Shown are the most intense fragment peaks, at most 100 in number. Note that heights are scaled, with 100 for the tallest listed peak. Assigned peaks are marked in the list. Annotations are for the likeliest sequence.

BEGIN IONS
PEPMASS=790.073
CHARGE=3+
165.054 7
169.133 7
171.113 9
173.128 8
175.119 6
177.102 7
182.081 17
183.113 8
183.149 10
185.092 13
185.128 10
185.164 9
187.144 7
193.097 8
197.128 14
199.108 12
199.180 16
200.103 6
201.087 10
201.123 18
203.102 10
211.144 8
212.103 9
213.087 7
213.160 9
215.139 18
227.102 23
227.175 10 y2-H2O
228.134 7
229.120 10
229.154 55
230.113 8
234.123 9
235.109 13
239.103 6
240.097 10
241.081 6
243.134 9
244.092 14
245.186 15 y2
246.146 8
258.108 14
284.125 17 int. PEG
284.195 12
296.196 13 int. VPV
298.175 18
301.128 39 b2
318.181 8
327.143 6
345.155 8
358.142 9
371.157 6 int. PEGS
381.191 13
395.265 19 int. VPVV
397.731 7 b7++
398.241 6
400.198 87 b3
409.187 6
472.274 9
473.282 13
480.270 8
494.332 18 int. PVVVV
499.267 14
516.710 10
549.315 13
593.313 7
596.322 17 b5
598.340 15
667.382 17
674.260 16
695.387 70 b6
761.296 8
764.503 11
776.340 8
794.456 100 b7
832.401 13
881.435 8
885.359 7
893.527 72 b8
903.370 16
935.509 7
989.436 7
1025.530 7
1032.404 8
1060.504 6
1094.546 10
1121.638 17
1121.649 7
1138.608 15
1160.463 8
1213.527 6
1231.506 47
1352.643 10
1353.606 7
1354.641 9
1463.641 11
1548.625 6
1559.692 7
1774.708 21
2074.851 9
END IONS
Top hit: YHVPVVVVPEGSTSDTQEQAIL 0.90
Mods: none
Theoretical neutral mass: 2367.1958 Da
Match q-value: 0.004
Protein: Dolichyl-diphosphooligosaccharide--protein glycosyltransferase subunit 2 (Rpn2, Q9DBG6)
Location: 267-288
Taxon: Mus musculus

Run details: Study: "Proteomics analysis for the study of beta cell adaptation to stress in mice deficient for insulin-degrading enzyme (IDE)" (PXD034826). Taxonomy: Mus musculus. Sample conditions: strain: NOD; material: pancreatic islets. Digestion enzyme: trypsin. What were the spectra measured on? timsTOF. Multiply charged fragments may be listed at their singly charged m/z, since the data were charge-deconvoluted.